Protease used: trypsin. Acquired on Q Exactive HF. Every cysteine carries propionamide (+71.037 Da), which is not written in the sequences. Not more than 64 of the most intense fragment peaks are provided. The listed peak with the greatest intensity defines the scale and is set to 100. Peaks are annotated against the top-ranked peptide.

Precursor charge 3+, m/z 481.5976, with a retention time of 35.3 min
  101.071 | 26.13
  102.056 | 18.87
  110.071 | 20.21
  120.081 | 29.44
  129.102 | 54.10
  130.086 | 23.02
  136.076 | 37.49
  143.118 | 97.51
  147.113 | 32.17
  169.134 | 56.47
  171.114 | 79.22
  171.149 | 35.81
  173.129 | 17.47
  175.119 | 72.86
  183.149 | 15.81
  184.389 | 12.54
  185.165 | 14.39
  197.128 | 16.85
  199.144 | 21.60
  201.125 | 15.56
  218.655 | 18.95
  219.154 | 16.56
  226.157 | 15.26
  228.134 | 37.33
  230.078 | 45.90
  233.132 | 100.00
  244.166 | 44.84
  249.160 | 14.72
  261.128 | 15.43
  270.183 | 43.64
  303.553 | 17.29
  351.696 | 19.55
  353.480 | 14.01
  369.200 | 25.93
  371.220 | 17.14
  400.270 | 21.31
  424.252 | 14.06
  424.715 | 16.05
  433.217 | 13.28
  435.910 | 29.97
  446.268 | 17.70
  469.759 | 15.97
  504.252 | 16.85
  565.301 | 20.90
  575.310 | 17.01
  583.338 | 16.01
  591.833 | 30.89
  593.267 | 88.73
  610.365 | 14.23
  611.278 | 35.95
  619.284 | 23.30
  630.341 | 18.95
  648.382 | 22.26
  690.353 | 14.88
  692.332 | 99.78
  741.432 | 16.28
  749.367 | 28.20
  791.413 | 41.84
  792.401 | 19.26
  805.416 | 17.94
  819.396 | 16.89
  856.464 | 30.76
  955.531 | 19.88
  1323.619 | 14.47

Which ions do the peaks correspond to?
147.113 = y1+ +K, 244.166 = y2+ +P, 400.270 = y3+ +R, 741.432 = y6+ +NNL, 371.220 = y6++, 856.464 = y7+ +D, 955.531 = y8+ +V, 591.833 = y11++ +GAV, 648.382 = y12++ +I, 261.128 = b2+ +M[+15.9949]I, 129.102 = y1-H2O+, 130.086 = y1-NH3+, 226.157 = y2-H2O+, 610.365 = y5-NH3+, 469.759 = y8-NH3++, 197.128 = b2-CH4SO+, 233.132 = a2+, 228.134 = internal GAV, 270.183 = internal AVV

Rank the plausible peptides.
M[+15.9949]IGAVVDNNLRPK (confident)

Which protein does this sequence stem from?
Anoctamin (ANO6, A0AAA9TAV4), residues 917 to 929.

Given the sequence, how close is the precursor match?
The calculated m/z comes out at 481.5977, for an error of -0.1 ppm.

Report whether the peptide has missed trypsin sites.
None.

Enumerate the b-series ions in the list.
b2.